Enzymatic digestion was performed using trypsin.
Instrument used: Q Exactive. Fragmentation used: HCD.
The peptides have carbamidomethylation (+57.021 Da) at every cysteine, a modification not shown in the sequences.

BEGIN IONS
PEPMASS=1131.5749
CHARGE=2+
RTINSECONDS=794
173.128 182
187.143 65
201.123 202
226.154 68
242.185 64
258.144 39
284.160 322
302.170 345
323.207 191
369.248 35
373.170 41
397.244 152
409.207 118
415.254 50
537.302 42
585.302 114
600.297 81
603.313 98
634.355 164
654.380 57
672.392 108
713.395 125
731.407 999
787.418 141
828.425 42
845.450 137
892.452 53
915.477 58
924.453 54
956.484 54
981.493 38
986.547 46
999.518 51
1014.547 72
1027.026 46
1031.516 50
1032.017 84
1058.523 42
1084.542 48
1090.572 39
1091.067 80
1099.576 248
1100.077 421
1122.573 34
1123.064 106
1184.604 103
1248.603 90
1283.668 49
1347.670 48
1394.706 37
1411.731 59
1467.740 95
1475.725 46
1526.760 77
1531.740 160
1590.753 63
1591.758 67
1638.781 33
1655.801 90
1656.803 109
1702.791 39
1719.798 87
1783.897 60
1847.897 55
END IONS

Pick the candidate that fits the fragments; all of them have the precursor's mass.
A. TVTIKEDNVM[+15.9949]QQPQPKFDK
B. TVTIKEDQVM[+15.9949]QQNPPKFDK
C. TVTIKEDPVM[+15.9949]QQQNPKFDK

B = TVTIKEDQVM[+15.9949]QQNPPKFDK.

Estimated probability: 99%
Assigned peaks: 409.207 [y3 +FDK], 537.302 [y4 +K], 634.355 [y5 +P], 731.407 [y6 +P], 845.450 [y7 +N], 1248.603 [y10 +M[+15.9949]QQ], 1347.670 [y11 +V], 1475.725 [y12 +Q], 1590.753 [y13 +D], 1719.798 [y14 +E], 1847.897 [y15 +K], 924.453 [y15^2], 1031.516 [y17^2 +TI], 201.123 [b2 +TV], 302.170 [b3 +T], 415.254 [b4 +I], 672.392 [b6 +KE], 787.418 [b7 +D], 915.477 [b8 +Q], 1014.547 [b9 +V], 1531.740 [b13], 1058.523 [b18^2], 713.395 [y6-H2O], 828.425 [y7-NH3], 956.484 [y8-NH3], 1084.542 [y9-NH3], 1184.604 [y10-CH4SO], 1283.668 [y11-CH4SO], 1411.731 [y12-CH4SO], 1526.760 [y13-CH4SO], 1655.801 [y14-CH4SO], 1783.897 [y15-CH4SO], 892.452 [y15-CH4SO^2], 999.518 [y17-CH4SO^2], 284.160 [b3-H2O], 397.244 [b4-H2O], 654.380 [b6-H2O], 1467.740 [b13-CH4SO], 173.128 [a2], 986.547 [a9], 1099.576 [prec-CH4SO^2], 1122.573 [prec-H2O^2], 1123.064 [prec-NH3^2], 226.154 [internal PK], 242.185 [internal IK], 258.144 [internal KE], 323.207 [internal PPK], 373.170 [internal KED], 585.302 [internal PPKFD], 1032.017 [y17^2 M+1], 1100.077 [prec-CH4SO^2 M+1], 1591.758 [y13 M+1], 1656.803 [y14-CH4SO M+1]